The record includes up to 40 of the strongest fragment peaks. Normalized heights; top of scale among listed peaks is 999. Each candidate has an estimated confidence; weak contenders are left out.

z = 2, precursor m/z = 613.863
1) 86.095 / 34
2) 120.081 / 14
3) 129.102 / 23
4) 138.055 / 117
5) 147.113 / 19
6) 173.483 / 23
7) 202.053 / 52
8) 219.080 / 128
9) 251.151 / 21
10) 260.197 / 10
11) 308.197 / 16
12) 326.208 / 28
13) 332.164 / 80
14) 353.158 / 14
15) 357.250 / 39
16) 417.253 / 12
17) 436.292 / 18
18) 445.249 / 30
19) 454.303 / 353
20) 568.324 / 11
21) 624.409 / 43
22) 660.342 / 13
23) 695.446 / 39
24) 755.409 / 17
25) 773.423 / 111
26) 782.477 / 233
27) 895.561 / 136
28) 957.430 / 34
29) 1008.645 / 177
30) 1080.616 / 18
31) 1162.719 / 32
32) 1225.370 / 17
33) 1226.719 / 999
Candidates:
1. AM[Oxidation]LISAGLPPLK 99%
Modified residues: oxidation on M2
Chemical formula: C56H99N13O15S
Theoretical neutral mass: 1225.7104 Da
Matched intensity: 88%
Backbone bonds with an ion: 10 of 11
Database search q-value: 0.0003
Organism: Homo sapiens
Measured neutral mass: 1225.711 Da
What each peak is:
147.113,y1
260.197,y2
357.250,y3
454.303,y4
624.409,y6
695.446,y7
782.477,y8
895.561,y9
1008.645,y10
219.080,b2
332.164,b3
445.249,b4
660.342,b7
773.423,b8
1080.616,b11
129.102,y1-H2O
436.292,y4-H2O
755.409,b8-H2O
417.253,a4
1226.719,parent
308.197,int. LPP
86.095,imm. L/I

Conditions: Species: Homo sapiens. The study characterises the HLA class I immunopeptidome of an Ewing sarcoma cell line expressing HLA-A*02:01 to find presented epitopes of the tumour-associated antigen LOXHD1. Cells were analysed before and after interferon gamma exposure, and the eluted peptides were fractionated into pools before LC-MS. Recorded for this sample: run type: fraction series; strain: SK-N-MC expressing HLA-A*02:01; material: cells; health: Ewing sarcoma; treatment: untreated; extract: HLA class I peptides (bb7.2 immunoprecipitation); fraction: 7. No protease was used to prepare these peptides. Acquisition instrument: Orbitrap Fusion.